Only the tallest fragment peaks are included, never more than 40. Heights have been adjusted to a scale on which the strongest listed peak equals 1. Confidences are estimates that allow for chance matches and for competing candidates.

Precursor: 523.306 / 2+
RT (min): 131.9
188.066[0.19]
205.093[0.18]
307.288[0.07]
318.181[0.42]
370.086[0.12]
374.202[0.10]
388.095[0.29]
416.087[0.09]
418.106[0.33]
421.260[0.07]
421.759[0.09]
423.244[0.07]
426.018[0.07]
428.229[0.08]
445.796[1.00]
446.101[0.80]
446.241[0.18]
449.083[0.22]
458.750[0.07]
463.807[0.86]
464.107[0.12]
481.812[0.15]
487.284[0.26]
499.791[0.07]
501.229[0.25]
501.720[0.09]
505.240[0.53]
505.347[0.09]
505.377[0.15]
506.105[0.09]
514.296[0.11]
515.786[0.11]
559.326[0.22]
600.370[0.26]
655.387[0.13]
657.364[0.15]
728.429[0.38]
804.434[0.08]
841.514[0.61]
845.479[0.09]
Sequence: SSKALLQLW, probability 99%
Mods: none
Chemical formula: C49H80N12O13
Monoisotopic mass: 1044.5968 Da
Explained intensity: 33%
Bonds covered: 5 of 8
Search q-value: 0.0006
Source protein: Nesprin-1 (SYNE1, Q8NF91)
Position in protein: 7233-7241
Taxon: Homo sapiens
Measured neutral mass: 1044.597 Da
Residues the ladder does not order: S1-A4
Peaks accounted for: y1 at 205.093 | y2 at 318.181 | b4 at 374.202 | b8(2+) at 421.260 | y3-18 at 428.229 | y3 at 446.241 | b5 at 487.284 | precursor-18(2+) at 514.296 | y4 at 559.326 | b6 at 600.370 | y5-17 at 655.387 | b7 at 728.429 | b8 at 841.514

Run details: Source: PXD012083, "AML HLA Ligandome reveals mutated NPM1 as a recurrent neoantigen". The sample was taken from Homo sapiens. Proteolytic digestion was not part of the sample preparation. Fragmented by CID.